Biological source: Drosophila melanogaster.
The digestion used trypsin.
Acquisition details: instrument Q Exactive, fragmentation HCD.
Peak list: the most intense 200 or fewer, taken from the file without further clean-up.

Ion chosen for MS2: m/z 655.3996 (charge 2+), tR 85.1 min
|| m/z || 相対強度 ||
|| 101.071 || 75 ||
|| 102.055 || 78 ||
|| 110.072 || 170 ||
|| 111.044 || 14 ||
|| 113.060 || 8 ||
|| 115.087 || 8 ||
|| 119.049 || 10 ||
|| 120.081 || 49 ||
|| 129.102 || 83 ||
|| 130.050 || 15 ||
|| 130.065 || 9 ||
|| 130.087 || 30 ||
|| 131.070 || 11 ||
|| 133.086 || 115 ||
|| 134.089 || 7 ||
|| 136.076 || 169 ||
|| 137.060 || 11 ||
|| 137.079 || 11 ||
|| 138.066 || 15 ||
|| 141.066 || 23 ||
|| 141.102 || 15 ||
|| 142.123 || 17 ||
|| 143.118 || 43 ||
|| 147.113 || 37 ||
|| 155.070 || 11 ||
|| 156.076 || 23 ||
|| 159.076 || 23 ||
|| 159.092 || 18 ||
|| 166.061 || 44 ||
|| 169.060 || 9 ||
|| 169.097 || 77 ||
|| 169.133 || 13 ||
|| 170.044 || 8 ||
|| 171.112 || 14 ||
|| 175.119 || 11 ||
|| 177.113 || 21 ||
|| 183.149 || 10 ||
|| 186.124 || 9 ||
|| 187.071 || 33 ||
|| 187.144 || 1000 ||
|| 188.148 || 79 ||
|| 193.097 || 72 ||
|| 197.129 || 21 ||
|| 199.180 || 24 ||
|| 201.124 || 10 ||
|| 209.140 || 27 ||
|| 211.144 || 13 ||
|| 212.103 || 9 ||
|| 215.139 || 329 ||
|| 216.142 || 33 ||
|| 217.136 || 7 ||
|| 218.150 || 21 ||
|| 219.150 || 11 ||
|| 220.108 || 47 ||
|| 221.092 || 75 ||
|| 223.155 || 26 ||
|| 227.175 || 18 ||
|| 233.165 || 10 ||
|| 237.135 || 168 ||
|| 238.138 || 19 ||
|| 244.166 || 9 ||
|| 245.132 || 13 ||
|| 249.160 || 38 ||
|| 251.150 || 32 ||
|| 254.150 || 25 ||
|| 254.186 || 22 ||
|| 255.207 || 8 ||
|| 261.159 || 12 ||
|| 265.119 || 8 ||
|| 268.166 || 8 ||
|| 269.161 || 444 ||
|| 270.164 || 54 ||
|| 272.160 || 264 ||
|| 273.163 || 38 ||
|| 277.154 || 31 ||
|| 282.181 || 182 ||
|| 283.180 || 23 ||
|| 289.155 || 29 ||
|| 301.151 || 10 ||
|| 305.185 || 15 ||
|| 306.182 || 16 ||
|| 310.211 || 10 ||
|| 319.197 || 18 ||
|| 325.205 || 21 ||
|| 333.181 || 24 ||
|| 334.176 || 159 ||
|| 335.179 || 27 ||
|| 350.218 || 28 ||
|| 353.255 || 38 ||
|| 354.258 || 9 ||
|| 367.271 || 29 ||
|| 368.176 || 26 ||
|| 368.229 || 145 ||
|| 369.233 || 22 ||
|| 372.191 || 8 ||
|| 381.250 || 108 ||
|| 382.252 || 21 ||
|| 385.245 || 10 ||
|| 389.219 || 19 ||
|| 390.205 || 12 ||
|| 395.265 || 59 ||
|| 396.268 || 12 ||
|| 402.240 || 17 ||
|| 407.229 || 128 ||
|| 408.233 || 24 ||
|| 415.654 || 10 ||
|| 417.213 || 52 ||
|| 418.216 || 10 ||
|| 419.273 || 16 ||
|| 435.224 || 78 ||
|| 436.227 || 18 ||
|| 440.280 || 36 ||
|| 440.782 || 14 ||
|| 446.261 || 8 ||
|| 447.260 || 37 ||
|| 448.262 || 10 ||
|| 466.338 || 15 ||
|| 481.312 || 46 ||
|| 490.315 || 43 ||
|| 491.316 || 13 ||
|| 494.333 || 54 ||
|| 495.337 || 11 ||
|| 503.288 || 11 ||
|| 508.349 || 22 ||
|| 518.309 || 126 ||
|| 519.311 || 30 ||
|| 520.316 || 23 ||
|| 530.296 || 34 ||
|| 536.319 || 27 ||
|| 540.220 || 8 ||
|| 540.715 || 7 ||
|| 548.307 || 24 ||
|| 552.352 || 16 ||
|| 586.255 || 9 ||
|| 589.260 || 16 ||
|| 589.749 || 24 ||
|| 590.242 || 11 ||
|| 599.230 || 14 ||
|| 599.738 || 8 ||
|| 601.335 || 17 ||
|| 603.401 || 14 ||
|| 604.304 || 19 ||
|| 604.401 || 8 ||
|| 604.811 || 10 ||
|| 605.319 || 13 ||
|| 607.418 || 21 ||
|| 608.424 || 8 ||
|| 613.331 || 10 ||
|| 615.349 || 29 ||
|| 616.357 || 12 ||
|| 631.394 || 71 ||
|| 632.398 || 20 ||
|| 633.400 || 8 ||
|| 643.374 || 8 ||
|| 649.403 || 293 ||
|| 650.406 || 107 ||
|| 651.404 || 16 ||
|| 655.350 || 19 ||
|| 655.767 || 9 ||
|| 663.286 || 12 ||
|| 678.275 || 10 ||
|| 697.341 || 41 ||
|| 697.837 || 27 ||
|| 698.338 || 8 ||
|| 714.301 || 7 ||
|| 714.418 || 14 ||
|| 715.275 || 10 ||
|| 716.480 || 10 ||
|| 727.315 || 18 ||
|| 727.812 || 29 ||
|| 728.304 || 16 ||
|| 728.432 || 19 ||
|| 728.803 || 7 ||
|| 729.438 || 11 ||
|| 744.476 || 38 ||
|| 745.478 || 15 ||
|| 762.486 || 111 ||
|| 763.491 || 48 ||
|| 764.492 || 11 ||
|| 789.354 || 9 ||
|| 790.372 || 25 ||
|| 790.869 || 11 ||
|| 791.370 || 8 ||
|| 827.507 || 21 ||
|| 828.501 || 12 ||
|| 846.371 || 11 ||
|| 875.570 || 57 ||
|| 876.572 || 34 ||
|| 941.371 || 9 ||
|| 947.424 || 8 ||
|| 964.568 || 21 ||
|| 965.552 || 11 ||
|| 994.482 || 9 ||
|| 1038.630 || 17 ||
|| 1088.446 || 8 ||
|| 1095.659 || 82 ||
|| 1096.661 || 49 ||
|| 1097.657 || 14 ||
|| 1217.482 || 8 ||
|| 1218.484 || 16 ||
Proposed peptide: TLGYILPAIVHI 99%
Modifications: none; Mass error: +3.1 ppm; Share of listed intensity explained: 69%
Assigned peaks:
110.072 → immonium H
136.076 → immonium Y
137.079 → immonium Y+i
141.102 → internal PA-28
143.118 → internal LG-28
169.097 → internal PA
171.112 → internal LG
183.149 → internal LP-28
187.144 → a2
188.148 → a2+i
193.097 → internal GY-28
197.129 → b2-18
199.180 → internal IL-28
209.140 → internal VH-28
211.144 → internal LP
215.139 → b2
216.142 → b2+i
221.092 → internal GY
227.175 → internal IL
237.135 → internal VH
238.138 → internal VH+i
244.166 → a3
249.160 → internal YI-28
251.150 → y2-18
254.150 → b3-18
269.161 → y2
270.164 → y2+i
272.160 → b3
273.163 → b3+i
277.154 → internal YI
282.181 → internal LPA
325.205 → y6^2
334.176 → internal LGY
335.179 → internal LGY+i
350.218 → y3-18
368.229 → y3
369.233 → y3+i
381.250 → internal PAIV
382.252 → internal PAIV+i
395.265 → internal ILPA
396.268 → internal ILPA+i
407.229 → a4
408.233 → a4+i
417.213 → b4-18
418.216 → b4-18+i
435.224 → b4
436.227 → b4+i
447.260 → internal LGYI
448.262 → internal LGYI+i
481.312 → y4
518.309 → internal PAIVH
519.311 → internal PAIVH+i
520.316 → a5
530.296 → b5-18
548.307 → b5
552.352 → y5
649.403 → y6
650.406 → y6+i
651.404 → y6+2i
762.486 → y7
763.491 → y7+i
764.492 → y7+2i
875.570 → y8
876.572 → y8+i
1038.630 → y9
1095.659 → y10
1096.661 → y10+i
1097.657 → y10+2i